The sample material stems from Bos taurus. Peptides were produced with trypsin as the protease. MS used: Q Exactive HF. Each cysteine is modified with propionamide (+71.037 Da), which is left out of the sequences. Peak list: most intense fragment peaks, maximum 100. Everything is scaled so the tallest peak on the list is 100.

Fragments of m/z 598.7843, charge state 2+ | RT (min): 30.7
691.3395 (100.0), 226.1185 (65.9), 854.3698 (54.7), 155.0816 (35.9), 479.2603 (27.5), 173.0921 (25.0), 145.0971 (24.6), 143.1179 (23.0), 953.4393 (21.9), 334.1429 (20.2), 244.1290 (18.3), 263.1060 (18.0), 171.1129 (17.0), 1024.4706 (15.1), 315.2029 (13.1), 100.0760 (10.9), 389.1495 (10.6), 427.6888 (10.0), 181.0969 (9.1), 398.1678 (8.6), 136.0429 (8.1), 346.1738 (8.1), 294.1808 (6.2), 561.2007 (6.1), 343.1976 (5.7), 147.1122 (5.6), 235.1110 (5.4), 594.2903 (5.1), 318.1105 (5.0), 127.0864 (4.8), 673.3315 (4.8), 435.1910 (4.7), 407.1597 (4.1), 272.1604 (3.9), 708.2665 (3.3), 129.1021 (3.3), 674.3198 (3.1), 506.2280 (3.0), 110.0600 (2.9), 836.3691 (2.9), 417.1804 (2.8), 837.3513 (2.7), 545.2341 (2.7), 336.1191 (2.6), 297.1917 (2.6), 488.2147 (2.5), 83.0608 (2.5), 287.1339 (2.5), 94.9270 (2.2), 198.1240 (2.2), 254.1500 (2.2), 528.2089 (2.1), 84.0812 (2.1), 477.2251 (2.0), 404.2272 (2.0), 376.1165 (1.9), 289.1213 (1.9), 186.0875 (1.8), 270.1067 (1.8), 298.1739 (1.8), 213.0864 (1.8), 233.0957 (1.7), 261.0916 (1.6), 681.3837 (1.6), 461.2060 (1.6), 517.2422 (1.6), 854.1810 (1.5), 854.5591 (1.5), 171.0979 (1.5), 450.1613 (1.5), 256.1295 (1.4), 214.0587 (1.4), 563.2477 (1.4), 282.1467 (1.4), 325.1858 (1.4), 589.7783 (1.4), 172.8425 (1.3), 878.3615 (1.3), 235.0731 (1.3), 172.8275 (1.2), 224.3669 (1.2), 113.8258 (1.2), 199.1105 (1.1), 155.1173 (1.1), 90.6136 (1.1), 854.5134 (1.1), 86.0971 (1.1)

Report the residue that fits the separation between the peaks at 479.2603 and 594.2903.
That is a gap of 115.0300, so it matches aspartate (D) (residue mass 115.0269).

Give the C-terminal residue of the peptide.
K (lysine).

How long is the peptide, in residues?
A total of 11 residues.

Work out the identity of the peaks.
691.3395: y(6); 226.1185: b(3)-H2O; 854.3698: y(7); 155.0816: b(2)-H2O; 479.2603: y(4); 173.0921: b(2); 145.0971: a(2); 143.1179: internal AV-CO; 953.4393: y(8); 334.1429: internal AVM(diox); 244.1290: b(3); 263.1060: internal VM(diox); 171.1129: internal AV; 1024.4706: y(9); 315.2029: a(4); 427.6888: y(7)++; 398.1678: internal PDGQ; 346.1738: y(6)++; 294.1808: y(2); 343.1976: b(4); 147.1122: y(1); 235.1110: internal VM(diox)-CO; 594.2903: y(5); 673.3315: y(6)-H2O; 435.1910: internal TAVM(diox); 272.1604: internal TAV; 129.1021: y(1)-H2O; 674.3198: y(6)-NH3; 506.2280: b(5); 837.3513: y(7)-NH3; 545.2341: internal PDGQF; 488.2147: b(5)-H2O; 254.1500: internal TAV-H2O; 84.0812: imm K-NH3; 477.2251: y(8)++; 404.2272: y(3)-H2O; 376.1165: internal M(diox)PD; 186.0875: internal GQ; 270.1067: internal PDG; 213.0864: internal PD; 233.0957: internal M(diox)P-CO; 261.0916: internal M(diox)P; 325.1858: b(4)-H2O; 589.7783: parent-H2O++

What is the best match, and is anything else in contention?
ATAVM(diox)PDGQFK (90%)

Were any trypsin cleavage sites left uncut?
No.

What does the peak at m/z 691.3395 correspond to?
The ion y(6) gives the peak at m/z 691.3395; it corresponds to the last 6 residues (PDGQFK), charge 1+.

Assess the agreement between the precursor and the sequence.
Theoretical m/z 598.7844; mass error -0.2 ppm.

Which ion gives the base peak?
The peak at m/z 691.3395 is the ion y(6), which here means the last 6 residues (PDGQFK), charge 1+.